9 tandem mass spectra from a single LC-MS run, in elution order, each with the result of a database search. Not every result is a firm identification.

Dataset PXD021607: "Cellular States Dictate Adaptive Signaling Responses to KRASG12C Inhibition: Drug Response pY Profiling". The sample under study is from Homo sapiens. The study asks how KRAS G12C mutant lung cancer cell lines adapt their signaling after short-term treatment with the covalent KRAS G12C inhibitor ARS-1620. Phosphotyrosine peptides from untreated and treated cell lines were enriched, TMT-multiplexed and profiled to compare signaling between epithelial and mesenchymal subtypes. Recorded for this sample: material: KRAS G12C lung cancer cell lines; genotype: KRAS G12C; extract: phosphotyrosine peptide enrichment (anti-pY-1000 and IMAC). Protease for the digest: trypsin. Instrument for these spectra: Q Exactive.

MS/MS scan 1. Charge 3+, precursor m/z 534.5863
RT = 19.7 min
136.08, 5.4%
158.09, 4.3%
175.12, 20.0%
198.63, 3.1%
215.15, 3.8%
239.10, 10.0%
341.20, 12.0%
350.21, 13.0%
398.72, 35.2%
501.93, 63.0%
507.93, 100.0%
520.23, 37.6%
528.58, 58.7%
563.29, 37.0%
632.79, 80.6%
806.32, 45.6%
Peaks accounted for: 136.08 -> imm. Y, 158.09 -> y1-NH3, 175.12 -> y1, 341.20 -> b4^2, 398.72 -> b5^2, 501.93 -> precursor-H3PO4^3, 520.23 -> b6^2, 528.58 -> precursor-H2O^3, 563.29 -> y4, 632.79 -> b8^2, 806.32 -> y5
Sequences that fit:
* [TMT6plex]-GHTRDY[Phospho]PQYR (99%)
Precursor mass error: +1.3 ppm | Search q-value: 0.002 | Organism: Homo sapiens | Residues the ladder does not order: G1-R4, P7-Q8

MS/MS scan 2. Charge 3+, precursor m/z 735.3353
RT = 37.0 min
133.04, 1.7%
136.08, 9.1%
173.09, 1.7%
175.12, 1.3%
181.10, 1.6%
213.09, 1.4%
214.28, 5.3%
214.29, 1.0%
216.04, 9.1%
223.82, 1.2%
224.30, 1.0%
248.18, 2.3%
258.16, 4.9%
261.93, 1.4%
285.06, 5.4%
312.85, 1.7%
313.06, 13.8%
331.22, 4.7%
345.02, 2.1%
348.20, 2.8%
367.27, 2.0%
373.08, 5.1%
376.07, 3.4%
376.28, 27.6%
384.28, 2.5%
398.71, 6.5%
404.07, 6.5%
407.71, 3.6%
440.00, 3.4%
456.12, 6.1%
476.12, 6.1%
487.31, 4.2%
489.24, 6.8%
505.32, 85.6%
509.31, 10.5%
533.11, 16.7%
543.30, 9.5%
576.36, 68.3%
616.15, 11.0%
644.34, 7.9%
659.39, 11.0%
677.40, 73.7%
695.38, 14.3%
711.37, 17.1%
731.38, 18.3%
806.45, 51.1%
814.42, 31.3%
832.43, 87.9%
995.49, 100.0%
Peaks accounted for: 133.04 -> imm. C(cam), 136.08 -> imm. Y, 173.09 -> TA internal, 213.09 -> PD internal, 216.04 -> imm. Y(ph), 331.22 -> b1, 373.08 -> Y[Phospho]E internal, 376.07 -> C[Carbamidomethyl]Y[Phospho]-CO internal, 376.28 -> y1, 404.07 -> C[Carbamidomethyl]Y[Phospho] internal, 487.31 -> y2-H2O, 505.32 -> y2, 533.11 -> C[Carbamidomethyl]Y[Phospho]E internal, 543.30 -> b3, 576.36 -> y3, 644.34 -> b4, 659.39 -> y4-H2O, 677.40 -> y4, 731.38 -> b5, 806.45 -> y5, 814.42 -> b6-H2O, 832.43 -> b6, 995.49 -> b7
Sequences that fit:
* [TMT6plex]-TPDTSTYC[Carbamidomethyl]Y[Phospho]ETAEK[TMT6plex] (90%)
* [TMT6plex]-TPDTSTY[Phospho]C[Carbamidomethyl]YETAEK[TMT6plex] (5%)
Localization is not certain.
Precursor mass error: +1.9 ppm | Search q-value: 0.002 | Organism: Homo sapiens | Residues the ladder does not order: P2-D3, C8-Y9

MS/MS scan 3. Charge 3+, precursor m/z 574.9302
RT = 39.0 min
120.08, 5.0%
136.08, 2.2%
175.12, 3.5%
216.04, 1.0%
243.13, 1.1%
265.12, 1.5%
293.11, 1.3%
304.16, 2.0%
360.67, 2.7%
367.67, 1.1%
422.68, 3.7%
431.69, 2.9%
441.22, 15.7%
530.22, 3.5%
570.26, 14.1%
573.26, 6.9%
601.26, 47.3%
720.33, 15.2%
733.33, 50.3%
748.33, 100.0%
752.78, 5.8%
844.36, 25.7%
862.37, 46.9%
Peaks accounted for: 120.08 -> imm. F, 136.08 -> imm. Y, 175.12 -> y1, 216.04 -> imm. Y(ph), 243.13 -> IE internal, 265.12 -> EY-CO internal, 293.11 -> EY internal, 304.16 -> y2, 422.68 -> y6-H2O^2, 431.69 -> y6^2, 441.22 -> y3, 530.22 -> b2, 570.26 -> y4, 573.26 -> a3, 601.26 -> b3, 720.33 -> a4, 733.33 -> y5, 748.33 -> b4, 844.36 -> y6-H2O, 862.37 -> y6
Sequences that fit:
* [TMT6plex]-GY[Phospho]AFIEYEHER (99%)
Precursor mass error: +2.0 ppm | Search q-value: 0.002 | Organism: Homo sapiens | Residues the ladder does not order: G1-Y2

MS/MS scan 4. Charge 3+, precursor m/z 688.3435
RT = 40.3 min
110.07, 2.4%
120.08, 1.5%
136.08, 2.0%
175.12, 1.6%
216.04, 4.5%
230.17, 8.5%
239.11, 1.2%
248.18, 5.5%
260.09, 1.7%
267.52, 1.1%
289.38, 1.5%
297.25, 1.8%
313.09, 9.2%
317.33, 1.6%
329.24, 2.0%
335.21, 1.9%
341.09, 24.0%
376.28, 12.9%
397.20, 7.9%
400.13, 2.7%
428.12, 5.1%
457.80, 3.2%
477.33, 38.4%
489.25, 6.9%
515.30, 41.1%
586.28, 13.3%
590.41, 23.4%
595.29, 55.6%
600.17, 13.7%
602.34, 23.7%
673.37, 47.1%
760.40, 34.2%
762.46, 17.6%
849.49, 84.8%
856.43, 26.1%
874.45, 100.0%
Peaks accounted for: 136.08 -> imm. Y, 216.04 -> imm. Y(ph), 230.17 -> tag ion, 260.09 -> SGD internal, 313.09 -> PY[Phospho]-CO internal, 341.09 -> PY[Phospho] internal, 376.28 -> y1, 428.12 -> PY[Phospho]S internal, 477.33 -> y2, 489.25 -> b3, 586.28 -> y8-H2O^2, 590.41 -> y3, 595.29 -> y8^2, 600.17 -> PY[Phospho]SGD internal, 602.34 -> b4, 673.37 -> b5, 760.40 -> b6, 762.46 -> y5, 849.49 -> y6, 856.43 -> b7-H2O, 874.45 -> b7
Sequences that fit:
* [TMT6plex]-DGSLASNPY[Phospho]SGDLTK[TMT6plex] (98%)
Precursor mass error: +3.0 ppm | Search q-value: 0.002 | Organism: Homo sapiens | Residues the ladder does not order: D1-S3, P8-Y9, G11-D12

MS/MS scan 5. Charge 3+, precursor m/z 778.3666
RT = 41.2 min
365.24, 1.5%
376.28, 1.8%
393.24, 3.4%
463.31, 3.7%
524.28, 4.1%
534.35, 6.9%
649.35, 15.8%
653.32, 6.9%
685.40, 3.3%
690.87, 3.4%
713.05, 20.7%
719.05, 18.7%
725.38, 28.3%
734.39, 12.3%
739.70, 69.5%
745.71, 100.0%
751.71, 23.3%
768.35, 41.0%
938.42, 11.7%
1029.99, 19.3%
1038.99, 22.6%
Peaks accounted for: 365.24 -> a1, 376.28 -> y1, 393.24 -> b1, 463.31 -> y2, 524.28 -> b2, 534.35 -> y3, 649.35 -> y6^2, 653.32 -> b3, 690.87 -> y7-H3PO4^2, 734.39 -> y8-H3PO4^2, 745.71 -> precursor-H3PO4^3, 768.35 -> b4, 938.42 -> b6-H3PO4
Sequences that fit:
* [TMT6plex]-YMEDST[Phospho]YY[Phospho]K[TMT6plex]ASK[TMT6plex] (60%)
* [TMT6plex]-YMEDST[Phospho]Y[Phospho]YK[TMT6plex]ASK[TMT6plex] (35%)
Localization is not certain.
Organism: Homo sapiens

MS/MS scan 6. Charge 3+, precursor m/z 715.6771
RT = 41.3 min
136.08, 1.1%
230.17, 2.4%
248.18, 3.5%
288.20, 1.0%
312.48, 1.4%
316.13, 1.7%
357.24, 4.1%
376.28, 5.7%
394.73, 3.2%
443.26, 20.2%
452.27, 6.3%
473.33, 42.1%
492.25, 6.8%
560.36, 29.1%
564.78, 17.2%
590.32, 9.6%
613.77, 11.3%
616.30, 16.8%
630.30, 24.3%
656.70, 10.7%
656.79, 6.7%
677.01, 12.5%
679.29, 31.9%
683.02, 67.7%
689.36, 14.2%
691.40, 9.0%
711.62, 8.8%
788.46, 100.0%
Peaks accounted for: 136.08 -> imm. Y, 230.17 -> tag ion, 316.13 -> PMS internal, 357.24 -> b3-H3PO4^2, 376.28 -> y1, 394.73 -> y5^2, 443.26 -> b5-H3PO4^2, 473.33 -> y2, 492.25 -> b5^2, 560.36 -> y3, 564.78 -> b6-H3PO4^2, 613.77 -> b6^2, 630.30 -> b7-H3PO4^2, 679.29 -> b7^2, 683.02 -> precursor-H3PO4^3, 691.40 -> y4, 788.46 -> y5
Sequences that fit:
* [TMT6plex]-K[TMT6plex]GS[Phospho]GDY[Phospho]MPMSPK[TMT6plex] (99%)
Precursor mass error: +1.8 ppm | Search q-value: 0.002 | Organism: Homo sapiens | Residues the ladder does not order: K1-D5

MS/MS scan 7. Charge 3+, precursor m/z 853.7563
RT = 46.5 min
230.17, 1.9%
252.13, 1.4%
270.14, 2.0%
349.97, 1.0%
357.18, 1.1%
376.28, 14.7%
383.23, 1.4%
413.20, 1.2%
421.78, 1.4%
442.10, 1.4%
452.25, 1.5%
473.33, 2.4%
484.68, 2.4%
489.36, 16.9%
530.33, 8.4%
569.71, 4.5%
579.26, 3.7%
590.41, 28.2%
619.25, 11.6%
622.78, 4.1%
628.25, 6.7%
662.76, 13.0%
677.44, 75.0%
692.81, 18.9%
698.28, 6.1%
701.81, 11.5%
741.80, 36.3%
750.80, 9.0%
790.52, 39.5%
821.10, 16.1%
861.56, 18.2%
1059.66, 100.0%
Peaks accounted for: 230.17 -> tag ion, 252.13 -> PTA-H2O internal, 270.14 -> PTA internal, 357.18 -> ASPT internal, 376.28 -> y1, 383.23 -> PTAL internal, 484.68 -> b5^2, 489.36 -> y2, 530.33 -> y8^2, 569.71 -> b7-H2O^2, 579.26 -> b8-H3PO4^2, 590.41 -> y3, 619.25 -> b8-H2O^2, 622.78 -> b9-H3PO4^2, 628.25 -> b8^2, 662.76 -> b9-H2O^2, 677.44 -> y4, 698.28 -> b10-H2O^2, 701.81 -> b11-H3PO4^2, 741.80 -> b11-H2O^2, 750.80 -> b11^2, 790.52 -> y5, 821.10 -> precursor-H3PO4^3, 861.56 -> y6, 1059.66 -> y8
Sequences that fit:
* [TMT6plex]-S[Phospho]GRDY[Phospho]STVSASPTALSTLK[TMT6plex] (85%)
* [TMT6plex]-SGRDY[Phospho]S[Phospho]TVSASPTALSTLK[TMT6plex] (5%)
Localization is not certain.
Precursor mass error: +1.4 ppm | Organism: Homo sapiens | Residues the ladder does not order: S1-Y5, S6-V8, S9-S11, P12-T13

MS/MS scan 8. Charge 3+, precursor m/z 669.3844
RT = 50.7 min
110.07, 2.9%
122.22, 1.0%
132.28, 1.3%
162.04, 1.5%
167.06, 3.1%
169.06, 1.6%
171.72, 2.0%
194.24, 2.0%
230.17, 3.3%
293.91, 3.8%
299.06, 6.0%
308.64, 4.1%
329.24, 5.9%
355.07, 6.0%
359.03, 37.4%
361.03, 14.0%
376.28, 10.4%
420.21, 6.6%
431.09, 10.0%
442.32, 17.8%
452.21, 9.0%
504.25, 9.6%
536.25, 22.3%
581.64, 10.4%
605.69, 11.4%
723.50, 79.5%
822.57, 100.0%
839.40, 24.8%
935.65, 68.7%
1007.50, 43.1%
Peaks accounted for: 110.07 -> imm. H, 230.17 -> tag ion, 329.24 -> b1, 376.28 -> y1, 420.21 -> y4-CH4SO^2, 442.32 -> b2, 452.21 -> y4^2, 504.25 -> y6-CH4SO^2, 536.25 -> y6^2, 723.50 -> b5, 822.57 -> b6, 839.40 -> y4-CH4SO, 935.65 -> b7, 1007.50 -> y6-CH4SO
Sequences that fit:
* [TMT6plex]-VLPALVIPAHY[Phospho]M[Oxidation]K[TMT6plex] (98%)
Precursor mass error: +3.6 ppm | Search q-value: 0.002 | Organism: Homo sapiens | Residues the ladder does not order: P3-L5, P8-A9, H10-M12

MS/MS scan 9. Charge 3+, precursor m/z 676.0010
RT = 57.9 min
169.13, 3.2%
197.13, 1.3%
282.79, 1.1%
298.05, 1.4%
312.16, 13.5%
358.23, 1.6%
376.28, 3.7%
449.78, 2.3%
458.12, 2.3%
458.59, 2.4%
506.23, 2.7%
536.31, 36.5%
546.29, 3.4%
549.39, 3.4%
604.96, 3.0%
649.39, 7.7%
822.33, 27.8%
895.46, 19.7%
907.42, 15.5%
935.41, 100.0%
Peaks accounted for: 169.13 -> PV-CO internal, 197.13 -> PV internal, 312.16 -> PVD internal, 376.28 -> y1, 536.31 -> y2, 546.29 -> y7^2, 649.39 -> y3, 822.33 -> b4, 895.46 -> y5, 907.42 -> a5, 935.41 -> b5
Sequences that fit:
* [TMT6plex]-YGY[Phospho]EIPVDMLC[Carbamidomethyl]K[TMT6plex] (75%)
* [TMT6plex]-Y[Phospho]GYEIPVDMLC[Carbamidomethyl]K[TMT6plex] (25%)
Localization is not certain.
Organism: Homo sapiens